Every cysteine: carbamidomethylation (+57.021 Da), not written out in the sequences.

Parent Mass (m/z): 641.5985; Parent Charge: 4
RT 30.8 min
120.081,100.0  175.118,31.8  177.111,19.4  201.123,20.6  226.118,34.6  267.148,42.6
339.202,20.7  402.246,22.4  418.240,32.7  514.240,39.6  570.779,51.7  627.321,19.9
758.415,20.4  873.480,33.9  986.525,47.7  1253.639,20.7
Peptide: HRYEVNNNLLPQLVDAGLVVSGR
Probability correct: 90%
Theoretical neutral mass: 2562.3667 Da
Share of listed intensity explained: 51%
Residues the ladder does not order: H1-N8, P11-V14, D15-V19, V20-G22
Peak assignments: 175.118 = y1 | 226.118 = internal-PQ | 339.202 = internal-LPQ | 418.240 = y4 | 514.240 = b8^2+ | 570.779 = b9^2+ | 627.321 = b10^2+ | 873.480 = y9 | 1253.639 = b10

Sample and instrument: Conditions of this sample: material: biological traces on historical clothing; extract: SDS-PAGE single band, trypsin digest. Proteins were subjected to digestion with trypsin. These spectra were measured on Orbitrap Astral.